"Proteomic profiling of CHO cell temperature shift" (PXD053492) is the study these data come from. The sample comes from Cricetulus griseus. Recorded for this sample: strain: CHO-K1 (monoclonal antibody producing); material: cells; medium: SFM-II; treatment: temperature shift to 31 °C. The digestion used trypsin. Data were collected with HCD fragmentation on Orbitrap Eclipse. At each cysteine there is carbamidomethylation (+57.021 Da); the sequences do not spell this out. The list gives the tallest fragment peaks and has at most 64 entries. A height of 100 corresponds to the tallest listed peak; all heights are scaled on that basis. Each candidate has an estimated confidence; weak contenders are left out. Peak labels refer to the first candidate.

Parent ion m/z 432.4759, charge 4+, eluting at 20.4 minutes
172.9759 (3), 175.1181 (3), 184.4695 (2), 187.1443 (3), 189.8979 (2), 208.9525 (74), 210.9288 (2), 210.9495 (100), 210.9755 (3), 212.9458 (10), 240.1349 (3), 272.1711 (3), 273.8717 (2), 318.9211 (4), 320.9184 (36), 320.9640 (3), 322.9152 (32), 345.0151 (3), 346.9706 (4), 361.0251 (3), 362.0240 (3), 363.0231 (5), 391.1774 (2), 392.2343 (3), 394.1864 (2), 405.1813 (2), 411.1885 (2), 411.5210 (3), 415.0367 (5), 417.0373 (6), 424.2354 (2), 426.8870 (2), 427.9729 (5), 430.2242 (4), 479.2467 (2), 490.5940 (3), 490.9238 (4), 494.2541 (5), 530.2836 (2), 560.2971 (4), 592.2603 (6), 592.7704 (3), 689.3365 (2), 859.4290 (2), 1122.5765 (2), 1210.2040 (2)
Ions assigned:
y1+	175.1181
b2-H2O+	240.1349
y2+	272.1711
prec-H2O++++	427.9729
y7++	430.2242
y9++	494.2541
y4+	560.2971
y5+	689.3365
Ranking:
  EKPKDAAGAGLECKPR, 0.90
PTMs: only the fixed ones
Elemental formula: C72H123N23O24S
Calculated monoisotopic mass: 1725.8832 Da
Precursor mass error: -5.0 ppm
Explained intensity: 8%
Backbone bonds with an ion: 6 of 15
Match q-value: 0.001
Neutral mass: 1725.874 Da
Order not shown by the fragments: E1-A7, G8-A9, G10-L11, C13-K14